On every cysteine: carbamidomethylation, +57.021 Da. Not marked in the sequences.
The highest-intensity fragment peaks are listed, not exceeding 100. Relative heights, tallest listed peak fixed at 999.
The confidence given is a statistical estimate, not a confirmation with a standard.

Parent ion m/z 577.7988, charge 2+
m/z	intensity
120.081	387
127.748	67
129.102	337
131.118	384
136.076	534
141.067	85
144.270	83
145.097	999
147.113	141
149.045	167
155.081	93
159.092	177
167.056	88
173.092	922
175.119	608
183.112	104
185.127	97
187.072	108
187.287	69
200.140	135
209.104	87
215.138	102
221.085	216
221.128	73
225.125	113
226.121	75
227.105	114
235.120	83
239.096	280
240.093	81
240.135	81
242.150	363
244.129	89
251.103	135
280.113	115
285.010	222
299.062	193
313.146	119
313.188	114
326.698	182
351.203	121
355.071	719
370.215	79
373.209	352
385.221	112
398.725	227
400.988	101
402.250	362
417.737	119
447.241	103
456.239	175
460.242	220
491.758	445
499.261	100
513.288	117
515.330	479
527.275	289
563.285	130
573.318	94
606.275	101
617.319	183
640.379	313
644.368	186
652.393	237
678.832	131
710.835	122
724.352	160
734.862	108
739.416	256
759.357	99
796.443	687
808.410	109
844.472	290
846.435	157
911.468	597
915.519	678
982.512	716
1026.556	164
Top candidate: TAADGSHINIR
Chance of being right: 99%
Mods: none
Elemental formula: C47H79N17O17
Calculated mass: 1153.5840 Da
Precursor mass error: -0.8 ppm
Explained intensity: 43%
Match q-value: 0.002
Order not fixed by the main ion series: N9-I10
Marked peaks: 175.119 -> y1 | 402.250 -> y3 | 515.330 -> y4 | 652.393 -> y5 | 326.698 -> y5(2+) | 739.416 -> y6 | 370.215 -> y6(2+) | 796.443 -> y7 | 398.725 -> y7(2+) | 911.468 -> y8 | 456.239 -> y8(2+) | 982.512 -> y9 | 491.758 -> y9(2+) | 527.275 -> y10(2+) | 173.092 -> b2 | 244.129 -> b3 | 385.221 -> y3-NH3 | 155.081 -> b2-H2O | 226.121 -> b3-H2O | 145.097 -> a2 | 187.072 -> int(AD)

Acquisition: For digestion, trypsin was used. MS/MS acquired on Q Exactive HF.